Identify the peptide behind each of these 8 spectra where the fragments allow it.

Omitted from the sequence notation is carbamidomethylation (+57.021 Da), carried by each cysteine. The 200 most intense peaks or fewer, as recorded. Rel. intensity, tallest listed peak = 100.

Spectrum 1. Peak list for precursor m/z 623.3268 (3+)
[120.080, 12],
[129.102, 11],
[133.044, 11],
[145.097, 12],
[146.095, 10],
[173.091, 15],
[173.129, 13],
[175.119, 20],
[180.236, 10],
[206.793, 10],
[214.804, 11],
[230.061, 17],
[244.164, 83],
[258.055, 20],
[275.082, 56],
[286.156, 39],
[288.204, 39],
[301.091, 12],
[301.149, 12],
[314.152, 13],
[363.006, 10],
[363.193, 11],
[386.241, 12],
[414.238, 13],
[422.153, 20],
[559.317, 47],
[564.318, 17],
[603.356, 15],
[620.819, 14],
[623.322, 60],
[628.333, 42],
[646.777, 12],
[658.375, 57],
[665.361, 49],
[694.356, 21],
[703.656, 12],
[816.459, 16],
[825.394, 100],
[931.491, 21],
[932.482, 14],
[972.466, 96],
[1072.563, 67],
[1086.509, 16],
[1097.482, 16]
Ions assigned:
- y2, 244.164
- y10, 1072.563
- p+++, 623.322
- y6, 658.375
- y5, 559.317
- b7, 628.333
- b2, 173.091
- y12++, 620.819
- b5, 414.238
- y7++, 386.241
- a2, 145.097
- b4, 301.149
- y1-H2O, 129.102
Top candidate: TAAGIVDPAN[+0.9840]GEIVVTDPK
Reliability: 90%
Mods: deamidation on N10

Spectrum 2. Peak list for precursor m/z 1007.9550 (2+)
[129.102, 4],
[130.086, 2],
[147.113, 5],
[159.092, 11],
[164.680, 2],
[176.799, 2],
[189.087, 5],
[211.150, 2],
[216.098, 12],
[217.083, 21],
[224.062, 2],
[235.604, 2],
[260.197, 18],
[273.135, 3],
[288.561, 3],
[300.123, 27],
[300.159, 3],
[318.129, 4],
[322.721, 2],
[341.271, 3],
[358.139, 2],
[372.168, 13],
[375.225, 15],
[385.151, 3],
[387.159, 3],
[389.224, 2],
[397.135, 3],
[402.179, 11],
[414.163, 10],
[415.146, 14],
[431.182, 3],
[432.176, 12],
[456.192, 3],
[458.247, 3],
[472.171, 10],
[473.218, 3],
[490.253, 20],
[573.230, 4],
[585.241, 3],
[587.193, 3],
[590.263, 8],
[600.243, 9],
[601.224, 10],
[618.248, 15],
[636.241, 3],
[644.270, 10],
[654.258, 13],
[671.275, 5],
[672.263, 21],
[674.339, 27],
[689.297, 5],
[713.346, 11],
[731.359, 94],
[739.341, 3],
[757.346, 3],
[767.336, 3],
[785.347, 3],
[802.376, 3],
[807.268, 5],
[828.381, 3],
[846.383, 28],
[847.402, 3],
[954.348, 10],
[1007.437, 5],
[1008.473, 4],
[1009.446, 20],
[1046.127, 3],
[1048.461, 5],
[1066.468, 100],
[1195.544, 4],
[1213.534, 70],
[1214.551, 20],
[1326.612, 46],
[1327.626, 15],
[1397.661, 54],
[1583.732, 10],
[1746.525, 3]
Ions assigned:
- y10, 1066.468
- y7, 731.359
- y11, 1213.534
- y13, 1397.661
- y12, 1326.612
- y8, 846.383
- b3-H2O, 300.123
- y6, 674.339
- b2, 217.083
- b6-NH3, 672.263
- y4, 490.253
- y2, 260.197
- b5, 618.248
- y3, 375.225
- y12 iso1, 1327.626
- b4-NH3, 415.146
- internal NWA, 372.168
- internal TN, 216.098
- b4, 432.176
- internal TNW, 402.179
- Imm-W, 159.092
- y7-H2O, 713.346
- y14, 1583.732
- b5-NH3, 601.224
- b4-H2O, 414.163
- b5-H2O, 600.243
- a2, 189.087
- b6-H2O, 671.275
- y10-H2O, 1048.461
- b6, 689.297
- y1, 147.113
- b3, 318.129
- y11-H2O, 1195.544
- y1-H2O, 129.102
- b7-NH3, 785.347
- y8-H2O, 828.381
- y4-NH3, 473.218
- b7, 802.376
- y1-NH3, 130.086
Top candidate: SETNWALFGYDGPSN[+0.9840]DLK
Reliability: 99%
Mods: deamidation on N15

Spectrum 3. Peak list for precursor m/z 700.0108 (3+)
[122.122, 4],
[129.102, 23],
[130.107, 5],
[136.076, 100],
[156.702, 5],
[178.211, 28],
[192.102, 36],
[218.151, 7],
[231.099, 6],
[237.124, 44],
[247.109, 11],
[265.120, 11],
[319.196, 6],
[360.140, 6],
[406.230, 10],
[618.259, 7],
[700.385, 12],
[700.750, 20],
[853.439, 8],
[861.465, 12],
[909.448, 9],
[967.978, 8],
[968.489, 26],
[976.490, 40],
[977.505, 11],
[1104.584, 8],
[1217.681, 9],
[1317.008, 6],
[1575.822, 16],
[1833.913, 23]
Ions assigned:
- Imm-Y, 136.076
- a2, 237.124
- y9, 976.490
- y1-H2O, 129.102
- y16, 1833.913
- y14, 1575.822
- y8, 861.465
- b2-H2O, 247.109
- b2, 265.120
- y4, 406.230
- y11, 1217.681
- y10, 1104.584
- y17++, 967.978
- y2, 218.151
- y3, 319.196
- internal TE, 231.099
- internal TEE, 360.140
- y1-H2O iso1, 130.107
Top candidate: YTEETQELKN[+0.9840]DLNISTAK
Reliability: 95%
Mods: deamidation on N10

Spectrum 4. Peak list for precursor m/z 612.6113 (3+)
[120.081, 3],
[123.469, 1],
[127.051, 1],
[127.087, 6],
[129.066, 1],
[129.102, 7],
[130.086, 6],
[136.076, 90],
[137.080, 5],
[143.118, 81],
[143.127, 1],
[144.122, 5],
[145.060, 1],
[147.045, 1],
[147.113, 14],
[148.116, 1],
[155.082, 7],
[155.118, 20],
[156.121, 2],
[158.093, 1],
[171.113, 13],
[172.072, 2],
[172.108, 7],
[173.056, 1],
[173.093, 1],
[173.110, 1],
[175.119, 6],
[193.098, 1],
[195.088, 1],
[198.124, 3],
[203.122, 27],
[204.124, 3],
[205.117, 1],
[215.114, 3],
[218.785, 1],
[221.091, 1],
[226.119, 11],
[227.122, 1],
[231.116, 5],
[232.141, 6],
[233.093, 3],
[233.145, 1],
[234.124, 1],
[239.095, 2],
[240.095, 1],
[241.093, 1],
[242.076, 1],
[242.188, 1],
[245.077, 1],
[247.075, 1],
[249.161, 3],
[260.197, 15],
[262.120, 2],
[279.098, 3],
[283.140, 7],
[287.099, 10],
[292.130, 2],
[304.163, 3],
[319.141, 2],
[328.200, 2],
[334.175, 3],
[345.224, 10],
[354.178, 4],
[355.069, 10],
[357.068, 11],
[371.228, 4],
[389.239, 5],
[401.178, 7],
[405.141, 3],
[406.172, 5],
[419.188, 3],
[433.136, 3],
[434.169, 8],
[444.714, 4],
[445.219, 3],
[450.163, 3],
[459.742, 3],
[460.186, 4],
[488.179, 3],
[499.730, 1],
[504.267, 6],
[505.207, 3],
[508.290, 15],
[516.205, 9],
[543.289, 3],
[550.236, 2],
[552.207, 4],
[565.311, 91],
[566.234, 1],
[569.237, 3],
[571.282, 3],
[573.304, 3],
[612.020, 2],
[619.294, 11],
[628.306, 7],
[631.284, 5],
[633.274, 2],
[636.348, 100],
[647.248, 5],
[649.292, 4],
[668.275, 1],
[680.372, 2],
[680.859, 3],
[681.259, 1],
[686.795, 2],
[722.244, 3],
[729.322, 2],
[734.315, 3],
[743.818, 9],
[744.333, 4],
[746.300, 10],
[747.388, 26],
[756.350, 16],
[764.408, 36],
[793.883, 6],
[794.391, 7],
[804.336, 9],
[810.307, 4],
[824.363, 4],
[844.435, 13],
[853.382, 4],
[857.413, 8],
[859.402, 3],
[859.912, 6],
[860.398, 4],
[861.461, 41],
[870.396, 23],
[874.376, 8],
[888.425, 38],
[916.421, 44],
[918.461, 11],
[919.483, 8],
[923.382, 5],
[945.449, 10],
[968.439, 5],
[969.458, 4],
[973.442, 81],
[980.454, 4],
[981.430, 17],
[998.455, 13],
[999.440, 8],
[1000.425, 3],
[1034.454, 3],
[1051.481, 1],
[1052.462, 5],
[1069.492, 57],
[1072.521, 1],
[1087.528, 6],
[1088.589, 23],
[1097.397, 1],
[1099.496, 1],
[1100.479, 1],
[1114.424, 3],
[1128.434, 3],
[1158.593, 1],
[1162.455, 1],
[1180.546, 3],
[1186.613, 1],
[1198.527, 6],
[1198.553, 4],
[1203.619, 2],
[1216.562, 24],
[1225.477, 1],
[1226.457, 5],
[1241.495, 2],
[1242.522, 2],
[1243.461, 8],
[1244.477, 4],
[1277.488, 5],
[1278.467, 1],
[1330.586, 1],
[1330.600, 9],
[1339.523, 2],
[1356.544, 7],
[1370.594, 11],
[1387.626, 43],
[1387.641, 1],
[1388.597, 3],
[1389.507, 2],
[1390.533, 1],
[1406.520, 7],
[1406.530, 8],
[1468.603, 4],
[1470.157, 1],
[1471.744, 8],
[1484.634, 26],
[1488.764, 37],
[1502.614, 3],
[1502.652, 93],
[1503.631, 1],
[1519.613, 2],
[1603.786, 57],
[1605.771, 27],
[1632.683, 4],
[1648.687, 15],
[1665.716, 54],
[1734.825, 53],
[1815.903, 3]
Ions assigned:
- y13, 1502.652
- Imm-Y, 136.076
- a2, 143.118
- y9, 1069.492
- y14, 1665.716
- y12, 1387.626
- y13-H2O, 1484.634
- y10, 1216.562
- y7, 870.396
- y8-NH3, 981.430
- y6, 756.350
- y2, 260.197
- y14-NH3, 1648.687
- y1, 147.113
- y8, 998.455
- b2, 171.113
- y5, 619.294
- y12-NH3, 1370.594
- internal N[+0.9840]GN, 287.099
- y11, 1330.600
- internal N[+0.9840]GNF, 434.169
- y1-H2O, 129.102
- y4, 504.267
- y1-NH3, 130.086
- a2 iso1, 144.122
- Imm-Y iso1, 137.080
- y9-NH3, 1052.462
- y3, 389.239
- y3-H2O, 371.228
- y10-H2O, 1198.553
- y14-H2O++, 824.363
- b3, 334.175
- Imm-F, 120.081
- internal YN[+0.9840]GN, 450.163
- internal GNF, 319.141
- y8++, 499.730
- y9-H2O, 1051.481
- y2-H2O, 242.188
- y1 iso1, 148.116
Top candidate: GIYN[+0.9840]GNFAQNHDDELK
Reliability: 90%
Mods: deamidation on N4

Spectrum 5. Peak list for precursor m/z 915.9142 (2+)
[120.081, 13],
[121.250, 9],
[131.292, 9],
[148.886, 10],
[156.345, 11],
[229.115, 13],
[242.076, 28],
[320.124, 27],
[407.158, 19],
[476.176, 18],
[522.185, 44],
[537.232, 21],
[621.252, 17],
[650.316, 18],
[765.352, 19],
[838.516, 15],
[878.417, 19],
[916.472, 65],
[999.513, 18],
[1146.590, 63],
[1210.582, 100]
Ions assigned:
- y10, 1210.582
- b5, 522.185
- b3-H2O, 242.076
- internal GFD, 320.124
- y4, 537.232
- b4, 407.158
- y6, 765.352
- y7, 878.417
- y9-CH4SO, 999.513
- y5, 650.316
- b6, 621.252
- Imm-F, 120.081
Top candidate: N[+0.9840]SGFDVFNALDLM[+15.9949]ENK
Reliability: 90%
Mods: deamidation on N1 and oxidation on M13

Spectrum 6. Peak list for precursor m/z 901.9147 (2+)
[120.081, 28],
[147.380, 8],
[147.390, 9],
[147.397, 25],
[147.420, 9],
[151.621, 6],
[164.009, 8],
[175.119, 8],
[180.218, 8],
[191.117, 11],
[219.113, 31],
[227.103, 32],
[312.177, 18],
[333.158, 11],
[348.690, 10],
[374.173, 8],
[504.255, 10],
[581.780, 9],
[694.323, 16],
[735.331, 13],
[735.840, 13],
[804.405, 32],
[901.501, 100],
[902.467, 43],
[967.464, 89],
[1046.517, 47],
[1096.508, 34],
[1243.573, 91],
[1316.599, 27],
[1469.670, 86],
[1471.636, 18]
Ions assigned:
- y9, 1243.573
- y7, 967.464
- y11, 1469.670
- y8, 1096.508
- internal PE, 227.103
- y6, 804.405
- b2, 219.113
- Imm-F, 120.081
- y2, 312.177
- y11++, 735.331
- a2, 191.117
- b3, 333.158
- internal PEF, 374.173
- y1, 175.119
Top candidate: FANPEFEYSLYEHR isolated at M+1
Reliability: 99%
Mods: none

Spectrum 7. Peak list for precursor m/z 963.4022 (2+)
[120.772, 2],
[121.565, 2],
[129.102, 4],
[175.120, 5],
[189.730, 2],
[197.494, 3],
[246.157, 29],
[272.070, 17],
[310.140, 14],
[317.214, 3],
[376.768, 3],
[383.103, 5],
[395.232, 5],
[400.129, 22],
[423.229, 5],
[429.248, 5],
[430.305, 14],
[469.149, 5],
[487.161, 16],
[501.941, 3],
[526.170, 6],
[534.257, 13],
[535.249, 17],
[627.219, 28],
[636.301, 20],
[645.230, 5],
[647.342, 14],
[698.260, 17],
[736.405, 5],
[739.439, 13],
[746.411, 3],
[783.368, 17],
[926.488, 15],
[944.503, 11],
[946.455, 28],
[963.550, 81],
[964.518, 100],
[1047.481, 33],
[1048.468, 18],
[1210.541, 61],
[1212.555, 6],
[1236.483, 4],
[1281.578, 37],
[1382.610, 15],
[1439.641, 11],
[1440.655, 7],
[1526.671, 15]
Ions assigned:
- y10, 1210.541
- y11, 1281.578
- y9, 1047.481
- y2, 246.157
- b6-H2O, 627.219
- b3, 400.129
- y6, 636.301
- b7-H2O, 698.260
- y7, 783.368
- b2, 272.070
- y5, 535.249
- b4, 487.161
- y14, 1526.671
- y12, 1382.610
- y13, 1439.641
- y13 iso1, 1440.655
- b5-H2O, 526.170
- b3-NH3, 383.103
- b4-H2O, 469.149
- b6, 645.230
- y1, 175.120
Top candidate: CQ[-17.0265]QSGTAYTYFTSSDAR
Reliability: 60%
Lower-ranked matches: CQQ[-17.0265]SGTAYTYFTSSDAR, probability 15%; something else, probability 25%
These differ only in where the modification sits.

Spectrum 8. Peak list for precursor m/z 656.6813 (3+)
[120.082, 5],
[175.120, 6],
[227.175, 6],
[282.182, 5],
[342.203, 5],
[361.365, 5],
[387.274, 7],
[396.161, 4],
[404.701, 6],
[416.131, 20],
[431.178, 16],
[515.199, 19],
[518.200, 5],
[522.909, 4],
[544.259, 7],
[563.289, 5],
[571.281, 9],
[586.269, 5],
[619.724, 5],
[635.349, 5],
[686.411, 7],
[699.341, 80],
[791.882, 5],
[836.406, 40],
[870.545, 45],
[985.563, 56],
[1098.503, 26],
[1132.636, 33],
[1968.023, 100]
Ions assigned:
- p, 1968.023
- b6, 699.341
- y9, 985.563
- y8, 870.545
- b7, 836.406
- y10, 1132.636
- b9, 1098.503
- b5, 571.281
- y3, 387.274
- y6, 686.411
- internal LL, 227.175
- y1, 175.120
- y11++, 635.349
- Imm-F, 120.082
Top candidate: RDEAVQHFN[+0.9840]ALLADLVR
Reliability: 99%
Mods: deamidation on N9

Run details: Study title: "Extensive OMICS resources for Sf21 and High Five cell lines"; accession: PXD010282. Species listed for the study: Spodoptera frugiperda and Trichoplusia ni. Protein digestion was performed with trypsin. Note that fragments of known charge are reported as if singly charged.